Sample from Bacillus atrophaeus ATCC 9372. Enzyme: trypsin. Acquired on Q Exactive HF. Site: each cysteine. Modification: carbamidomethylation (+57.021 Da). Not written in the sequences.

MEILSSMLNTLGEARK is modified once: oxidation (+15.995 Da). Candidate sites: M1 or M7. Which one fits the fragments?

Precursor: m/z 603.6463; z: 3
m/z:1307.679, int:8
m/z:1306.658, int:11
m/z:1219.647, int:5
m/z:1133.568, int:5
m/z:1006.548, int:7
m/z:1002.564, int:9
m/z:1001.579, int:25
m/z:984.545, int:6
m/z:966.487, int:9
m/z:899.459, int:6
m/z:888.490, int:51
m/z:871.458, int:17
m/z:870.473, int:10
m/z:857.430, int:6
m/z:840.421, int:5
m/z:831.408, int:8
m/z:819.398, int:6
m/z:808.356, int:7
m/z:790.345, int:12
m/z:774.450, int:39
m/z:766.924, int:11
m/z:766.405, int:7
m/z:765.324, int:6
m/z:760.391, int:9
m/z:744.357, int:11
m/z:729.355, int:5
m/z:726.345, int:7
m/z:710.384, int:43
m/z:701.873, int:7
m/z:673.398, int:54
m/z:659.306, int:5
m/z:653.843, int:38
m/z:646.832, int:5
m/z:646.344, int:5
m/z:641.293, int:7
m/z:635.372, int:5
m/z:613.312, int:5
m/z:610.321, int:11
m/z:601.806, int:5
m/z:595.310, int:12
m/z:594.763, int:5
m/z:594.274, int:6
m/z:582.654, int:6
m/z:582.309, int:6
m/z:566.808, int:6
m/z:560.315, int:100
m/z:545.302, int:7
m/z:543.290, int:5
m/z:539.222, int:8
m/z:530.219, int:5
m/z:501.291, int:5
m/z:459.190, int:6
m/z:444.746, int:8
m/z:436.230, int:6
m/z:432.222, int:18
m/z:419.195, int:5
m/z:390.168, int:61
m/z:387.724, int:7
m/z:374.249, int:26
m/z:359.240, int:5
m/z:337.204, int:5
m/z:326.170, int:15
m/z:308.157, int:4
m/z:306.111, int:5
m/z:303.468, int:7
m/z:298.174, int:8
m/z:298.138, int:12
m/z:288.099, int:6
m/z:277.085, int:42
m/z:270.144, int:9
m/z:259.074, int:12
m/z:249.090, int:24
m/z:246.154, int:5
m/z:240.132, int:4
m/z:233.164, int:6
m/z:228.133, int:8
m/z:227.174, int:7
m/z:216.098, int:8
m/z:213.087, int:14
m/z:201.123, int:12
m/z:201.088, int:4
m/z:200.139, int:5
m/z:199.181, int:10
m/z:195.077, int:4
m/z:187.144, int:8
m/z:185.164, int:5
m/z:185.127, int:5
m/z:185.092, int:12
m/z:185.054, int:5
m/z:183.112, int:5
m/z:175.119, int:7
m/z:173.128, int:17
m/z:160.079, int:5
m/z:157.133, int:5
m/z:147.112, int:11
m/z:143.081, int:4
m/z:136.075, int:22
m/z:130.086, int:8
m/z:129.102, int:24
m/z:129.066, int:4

b2 at 277.085, b3 at 390.168 and y13^2 at 710.384: consistent with M1, not with M7. It sits on M1: M(+15.99)EILSSMLNTLGEARK.

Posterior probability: 99%
Marked peaks:
129.102  y1-18
130.086  y1-17
147.112  y1
173.128  internal-LS-28
183.112  internal-LS-18
199.181  internal-IL-28
200.139  internal-LN-28
201.088  internal-EA
201.123  internal-LS
213.087  b2-64
216.098  internal-NT
227.174  internal-IL
228.133  internal-LN
249.090  a2
259.074  b2-18
277.085  b2
288.099  internal-SSM-18
306.111  internal-SSM
326.170  b3-64
337.204  y6^2
374.249  y3
387.724  y7^2
390.168  b3
419.195  internal-LSSM
436.230  y8-17^2
444.746  y8^2
501.291  y9^2
543.290  y5-17
560.315  y5
566.808  y10^2
582.309  parent-64^3
601.806  y11-17^2
610.321  y11^2
653.843  y12^2
659.306  b6-18
673.398  y6
701.873  y13-17^2
710.384  y13^2
744.357  b7-64
766.924  y14^2
774.450  y7
790.345  b7-18
808.356  b7
870.473  y8-18
871.458  y8-17
888.490  y8
984.545  y9-17
1001.579  y9
1219.647  y11
1306.658  b12